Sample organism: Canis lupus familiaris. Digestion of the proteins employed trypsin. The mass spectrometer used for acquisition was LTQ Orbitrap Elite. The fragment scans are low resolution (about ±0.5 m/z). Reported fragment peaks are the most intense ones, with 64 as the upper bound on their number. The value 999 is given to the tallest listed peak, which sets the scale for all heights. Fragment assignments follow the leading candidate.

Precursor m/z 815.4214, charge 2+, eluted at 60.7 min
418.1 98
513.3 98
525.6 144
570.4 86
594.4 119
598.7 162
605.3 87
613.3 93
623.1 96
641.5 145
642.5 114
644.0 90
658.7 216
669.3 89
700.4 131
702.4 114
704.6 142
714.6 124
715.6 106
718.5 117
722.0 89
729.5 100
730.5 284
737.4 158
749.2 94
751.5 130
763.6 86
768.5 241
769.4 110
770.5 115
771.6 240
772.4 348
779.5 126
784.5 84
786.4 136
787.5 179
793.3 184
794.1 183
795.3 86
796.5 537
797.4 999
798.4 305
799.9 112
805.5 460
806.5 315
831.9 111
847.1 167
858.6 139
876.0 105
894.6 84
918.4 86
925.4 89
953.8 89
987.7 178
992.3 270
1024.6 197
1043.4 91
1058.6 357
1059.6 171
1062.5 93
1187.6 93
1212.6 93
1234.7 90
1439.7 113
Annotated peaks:
m/z 513.3: y5-18
m/z 594.4: y11^2+
m/z 730.5: y7
m/z 772.4: b7
m/z 858.6: y8
m/z 987.7: y9
m/z 1058.6: y10
m/z 1059.6: y10 13C
m/z 1187.6: y11
m/z 1212.6: b11
Best match: EALEEAEKAQIAAEK, confident, 99%
Modified residues: none
Error: +1.5 ppm
Explained intensity: 18%
Backbone bonds with an ion: 6 of 14
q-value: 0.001
Protein: Laminin subunit beta-1 (LAMB1, A0A8C0PGS7)
Location: 1738-1752
Protein's organism: Canis lupus
Neutral mass: 1628.828 Da